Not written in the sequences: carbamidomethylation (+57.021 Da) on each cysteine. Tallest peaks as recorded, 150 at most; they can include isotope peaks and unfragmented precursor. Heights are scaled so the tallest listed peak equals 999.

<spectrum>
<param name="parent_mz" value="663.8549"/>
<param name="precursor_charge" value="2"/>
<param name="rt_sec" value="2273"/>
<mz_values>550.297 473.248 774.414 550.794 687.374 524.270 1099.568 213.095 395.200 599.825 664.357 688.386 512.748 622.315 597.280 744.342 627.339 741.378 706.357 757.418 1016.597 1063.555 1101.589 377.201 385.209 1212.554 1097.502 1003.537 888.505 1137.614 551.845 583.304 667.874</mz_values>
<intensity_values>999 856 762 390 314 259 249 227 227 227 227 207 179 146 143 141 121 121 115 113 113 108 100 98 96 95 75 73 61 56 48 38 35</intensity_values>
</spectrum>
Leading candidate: AGVPDLSTLPSNR (0.99)
PTMs: none | Precursor error: +1.0 ppm | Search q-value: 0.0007 | Precursor neutral mass: 1325.695 Da | Residues whose order the peaks leave open: A1-G2, P4-L6, P10-R13
Ions assigned:
473.248,y4
550.297,y10(2+)
550.794,y10(2+) isotope
599.825,y11(2+)
622.315,b7-H2O
627.339,internal PDLSTL
687.374,y6
741.378,b8
774.414,y7
1099.568,y10

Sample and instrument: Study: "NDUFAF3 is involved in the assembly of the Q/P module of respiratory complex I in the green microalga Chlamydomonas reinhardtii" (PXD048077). The sample was obtained from Chlamydomonas reinhardtii. Experimental condition: material: purified mitochondria; extract: immunoprecipitation eluate. Protease: trypsin. Run on Q Exactive.